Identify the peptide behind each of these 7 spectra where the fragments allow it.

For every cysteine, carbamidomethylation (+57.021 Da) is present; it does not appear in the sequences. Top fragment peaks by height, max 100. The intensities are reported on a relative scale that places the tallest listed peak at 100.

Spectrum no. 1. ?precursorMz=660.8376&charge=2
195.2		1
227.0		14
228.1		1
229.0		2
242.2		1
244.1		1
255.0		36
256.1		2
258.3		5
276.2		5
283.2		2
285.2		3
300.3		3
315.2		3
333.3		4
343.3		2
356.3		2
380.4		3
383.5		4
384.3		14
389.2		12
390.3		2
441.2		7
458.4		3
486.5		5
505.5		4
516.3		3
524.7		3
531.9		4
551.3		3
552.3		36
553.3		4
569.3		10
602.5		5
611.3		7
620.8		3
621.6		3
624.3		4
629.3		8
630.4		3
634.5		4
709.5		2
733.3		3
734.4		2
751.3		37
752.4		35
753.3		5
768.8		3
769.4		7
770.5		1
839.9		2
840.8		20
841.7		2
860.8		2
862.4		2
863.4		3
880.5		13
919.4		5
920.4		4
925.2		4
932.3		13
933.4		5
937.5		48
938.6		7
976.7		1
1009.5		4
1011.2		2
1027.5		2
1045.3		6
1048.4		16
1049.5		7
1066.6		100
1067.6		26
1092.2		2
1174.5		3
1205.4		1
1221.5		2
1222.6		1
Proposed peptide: unknown

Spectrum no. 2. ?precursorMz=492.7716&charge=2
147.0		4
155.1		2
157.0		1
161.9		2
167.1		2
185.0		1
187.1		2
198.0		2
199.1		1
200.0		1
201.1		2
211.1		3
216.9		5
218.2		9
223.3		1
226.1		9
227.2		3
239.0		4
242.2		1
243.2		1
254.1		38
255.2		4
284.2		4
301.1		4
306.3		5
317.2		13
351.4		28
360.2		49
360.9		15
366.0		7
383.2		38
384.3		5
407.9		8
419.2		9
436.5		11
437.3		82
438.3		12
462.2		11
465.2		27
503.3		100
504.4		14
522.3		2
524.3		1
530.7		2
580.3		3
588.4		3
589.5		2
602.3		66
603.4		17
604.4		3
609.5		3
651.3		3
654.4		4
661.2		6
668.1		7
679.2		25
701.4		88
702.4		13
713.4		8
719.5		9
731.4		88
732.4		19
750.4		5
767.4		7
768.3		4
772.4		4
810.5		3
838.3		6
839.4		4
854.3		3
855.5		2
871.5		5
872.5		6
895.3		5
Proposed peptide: not identified

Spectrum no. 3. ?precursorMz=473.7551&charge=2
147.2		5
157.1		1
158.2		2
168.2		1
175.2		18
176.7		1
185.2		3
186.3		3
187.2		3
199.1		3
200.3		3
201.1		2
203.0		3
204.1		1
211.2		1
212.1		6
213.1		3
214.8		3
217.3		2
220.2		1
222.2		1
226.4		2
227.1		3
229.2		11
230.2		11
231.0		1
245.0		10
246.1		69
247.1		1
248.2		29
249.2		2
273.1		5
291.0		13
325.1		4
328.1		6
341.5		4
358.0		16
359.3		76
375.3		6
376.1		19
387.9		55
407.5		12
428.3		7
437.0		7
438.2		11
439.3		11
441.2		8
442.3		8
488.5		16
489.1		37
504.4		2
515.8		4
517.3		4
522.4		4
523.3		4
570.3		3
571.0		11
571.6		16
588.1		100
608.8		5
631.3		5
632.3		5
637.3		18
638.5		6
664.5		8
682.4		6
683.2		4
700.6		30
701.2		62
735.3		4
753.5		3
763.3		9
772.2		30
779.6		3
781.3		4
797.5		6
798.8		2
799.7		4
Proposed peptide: (+27.99)-MSELVLAR
Confidence in the match: 0.90
Formula: C40H71N11O13S | Monoisotopic mass: 945.4954 Da | Organism: Bacillus subtilis
Fragment ions: 175.2 (y1), 229.2 (y2-NH3 or b2-H2O), 246.1 (y2), 358.0 (b3-H2O), 359.3 (y3), 376.1 (b3), 489.1 (b4), 570.3 (b5-H2O), 588.1 (b5), 682.4 (y6-H2O), 700.6 (y6), 701.2 (b6), 772.2 (b7)

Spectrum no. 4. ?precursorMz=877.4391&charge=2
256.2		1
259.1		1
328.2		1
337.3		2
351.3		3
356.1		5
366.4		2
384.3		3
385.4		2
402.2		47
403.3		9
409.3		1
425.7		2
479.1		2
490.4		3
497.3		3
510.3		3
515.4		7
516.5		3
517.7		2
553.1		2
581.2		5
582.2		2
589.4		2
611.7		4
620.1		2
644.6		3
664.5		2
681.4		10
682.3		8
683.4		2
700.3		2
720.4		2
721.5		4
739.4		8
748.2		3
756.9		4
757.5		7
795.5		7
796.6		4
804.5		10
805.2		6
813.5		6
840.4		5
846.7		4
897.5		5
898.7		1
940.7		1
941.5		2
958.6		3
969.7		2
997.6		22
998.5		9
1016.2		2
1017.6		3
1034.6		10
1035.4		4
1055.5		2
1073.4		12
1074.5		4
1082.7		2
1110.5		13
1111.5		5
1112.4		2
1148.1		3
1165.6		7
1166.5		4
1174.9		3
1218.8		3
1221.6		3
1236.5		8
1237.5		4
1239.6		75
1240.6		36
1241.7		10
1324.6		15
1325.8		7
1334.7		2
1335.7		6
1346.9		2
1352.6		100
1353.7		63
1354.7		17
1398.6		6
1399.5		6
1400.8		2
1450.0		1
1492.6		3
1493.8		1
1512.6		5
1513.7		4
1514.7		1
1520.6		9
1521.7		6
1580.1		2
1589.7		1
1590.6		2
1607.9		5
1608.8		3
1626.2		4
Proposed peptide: (+27.99)-GRNPQTGEEIEIPASK
Confidence in the match: 0.85
Formula: C73H120N22O28 | Monoisotopic mass: 1752.8642 Da | Organism: Bacillus subtilis
Fragment ions: 328.2 (a3), 356.1 (b3), 402.2 (y4), 403.3 (y4 13C), 497.3 (y5-H2O), 515.4 (y5), 581.2 (b5), 582.2 (b5 13C), 682.3 (b6), 683.4 (b6 13C), 721.5 (b7-H2O), 756.9 (y14^2), 757.5 (y7), 804.5 (b15^2), 840.4 (a8), 997.6 (y9-H2O or b9), 1055.5 (y10-NH3), 1110.5 (b10), 1111.5 (b10 13C), 1221.6 (b11-H2O), 1239.6 (b11), 1240.6 (b11 13C), 1324.6 (a12), 1334.7 (b12-H2O), 1335.7 (b12-NH3), 1352.6 (b12), 1353.7 (b12 13C), 1520.6 (b14), 1521.7 (b14 13C), 1607.9 (b15), 1608.8 (b15 13C)

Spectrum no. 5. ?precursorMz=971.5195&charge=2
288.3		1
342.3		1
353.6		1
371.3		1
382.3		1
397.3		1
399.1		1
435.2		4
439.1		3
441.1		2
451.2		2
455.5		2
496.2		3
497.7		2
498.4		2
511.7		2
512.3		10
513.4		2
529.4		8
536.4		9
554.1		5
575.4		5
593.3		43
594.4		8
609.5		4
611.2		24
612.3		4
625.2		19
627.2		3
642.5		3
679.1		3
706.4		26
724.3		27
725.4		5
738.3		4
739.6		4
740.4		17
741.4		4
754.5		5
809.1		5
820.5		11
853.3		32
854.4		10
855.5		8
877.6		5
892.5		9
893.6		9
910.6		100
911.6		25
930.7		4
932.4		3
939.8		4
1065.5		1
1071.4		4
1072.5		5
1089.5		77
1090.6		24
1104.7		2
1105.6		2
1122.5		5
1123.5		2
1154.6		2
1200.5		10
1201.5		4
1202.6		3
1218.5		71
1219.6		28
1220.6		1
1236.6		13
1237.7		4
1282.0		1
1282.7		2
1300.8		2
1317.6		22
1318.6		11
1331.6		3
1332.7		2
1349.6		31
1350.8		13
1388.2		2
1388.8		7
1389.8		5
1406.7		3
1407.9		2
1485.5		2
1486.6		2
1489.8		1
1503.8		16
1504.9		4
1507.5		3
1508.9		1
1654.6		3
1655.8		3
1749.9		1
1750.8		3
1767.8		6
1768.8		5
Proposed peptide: VLLIDAVQ(+0.98)DPGNLGTM(+15.99)IR
Confidence in the match: 0.95
Close rivals: VLLIDAVQ(+0.98)PDGNLGTM(+15.99)IR (prob. 0.05)
These differ by one swap of neighbours.
Formula: C84H144N22O28S | Monoisotopic mass: 1941.0241 Da | Organism: Bacillus subtilis
Fragment ions (top candidate): 435.2 (y3), 439.1 (b4), 536.4 (y4 or b5-H2O), 575.4 (y5-H2O), 593.3 (y5), 594.4 (y5 13C), 625.2 (b6), 706.4 (y6 or b7-H2O), 724.3 (b7), 725.4 (b7 13C), 809.1 (y15^2), 820.5 (y7), 853.3 (b8), 854.4 (b8 13C), 877.6 (y8), 1071.4 (y10-H2O), 1072.5 (y10-NH3), 1089.5 (y10), 1090.6 (y10 13C), 1104.7 (b11-H2O), 1122.5 (b11), 1123.5 (b11 13C), 1200.5 (y11-H2O), 1218.5 (y11), 1236.6 (b12), 1237.7 (b12 13C), 1317.6 (y12), 1318.6 (y12 13C), 1331.6 (b13-H2O), 1349.6 (b13), 1350.8 (b13 13C), 1406.7 (b14), 1407.9 (b14 13C), 1503.8 (y14), 1504.9 (y14 13C), 1654.6 (b16), 1655.8 (b16 13C), 1750.8 (b17-NH3), 1767.8 (b17), 1768.8 (b17 13C)

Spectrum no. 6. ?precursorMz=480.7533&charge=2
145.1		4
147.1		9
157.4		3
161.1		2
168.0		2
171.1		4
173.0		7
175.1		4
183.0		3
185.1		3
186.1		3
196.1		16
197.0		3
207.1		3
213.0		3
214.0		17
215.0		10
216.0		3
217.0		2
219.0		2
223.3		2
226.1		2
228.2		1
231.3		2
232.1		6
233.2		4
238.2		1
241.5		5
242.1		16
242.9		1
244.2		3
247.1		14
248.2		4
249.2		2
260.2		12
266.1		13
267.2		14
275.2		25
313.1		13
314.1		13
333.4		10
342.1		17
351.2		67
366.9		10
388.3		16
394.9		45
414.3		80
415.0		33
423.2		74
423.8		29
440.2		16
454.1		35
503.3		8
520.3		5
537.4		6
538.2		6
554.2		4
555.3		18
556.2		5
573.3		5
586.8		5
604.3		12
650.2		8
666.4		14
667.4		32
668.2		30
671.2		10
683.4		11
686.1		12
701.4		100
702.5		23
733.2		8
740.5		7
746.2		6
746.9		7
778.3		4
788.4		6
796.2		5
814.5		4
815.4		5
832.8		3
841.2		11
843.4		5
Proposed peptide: N(+0.98)GSPSEIKK
Confidence in the match: 0.99
Formula: C40H69N11O16 | Monoisotopic mass: 959.4924 Da | Organism: Bacillus subtilis
Fragment ions: 145.1 (a2), 147.1 (y1), 173.0 (b2), 232.1 (a3), 242.1 (b3-H2O), 260.2 (b3), 275.2 (y2), 351.2 (y6^2), 388.3 (y3), 394.9 (y7^2), 423.2 (y8^2), 555.3 (b6-H2O), 573.3 (b6), 604.3 (y5), 683.4 (y6-H2O), 686.1 (b7), 701.4 (y6), 702.5 (y6 13C), 788.4 (y7), 814.5 (b8)

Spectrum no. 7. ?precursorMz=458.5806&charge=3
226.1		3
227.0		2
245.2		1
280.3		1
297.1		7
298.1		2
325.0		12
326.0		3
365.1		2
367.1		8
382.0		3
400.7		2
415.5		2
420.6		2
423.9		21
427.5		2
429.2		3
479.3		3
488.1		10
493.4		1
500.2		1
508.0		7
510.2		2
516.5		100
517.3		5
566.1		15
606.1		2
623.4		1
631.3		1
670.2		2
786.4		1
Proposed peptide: ENVGQIDQ(+0.98)ITKK
Confidence in the match: 0.95
Formula: C58H100N16O22 | Monoisotopic mass: 1372.7198 Da | Organism: Bacillus subtilis
Fragment ions: 226.1 (b2-H2O), 325.0 (b3-H2O), 367.1 (y6^2), 382.0 (b4-H2O), 423.9 (y7^2), 488.1 (y8^2), 510.2 (b5-H2O), 516.5 (y9^2), 566.1 (y10^2)

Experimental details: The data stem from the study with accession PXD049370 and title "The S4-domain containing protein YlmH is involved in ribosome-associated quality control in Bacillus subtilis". The sample originates from Bacillus subtilis subsp. subtilis str. 168. FLAG-tagged protein pulled down with anti-FLAG M2 beads from LB-grown cells, SDS-PAGE, in-gel trypsin digestion, C18 cleanup; Easy-nLC 1200, 50 cm C18 column, 60 min gradient, Q Exactive Plus, HCD, label-free. Protein cleavage by trypsin. MS used: Q Exactive Plus. Expect fragment mass errors of up to 0.5 m/z.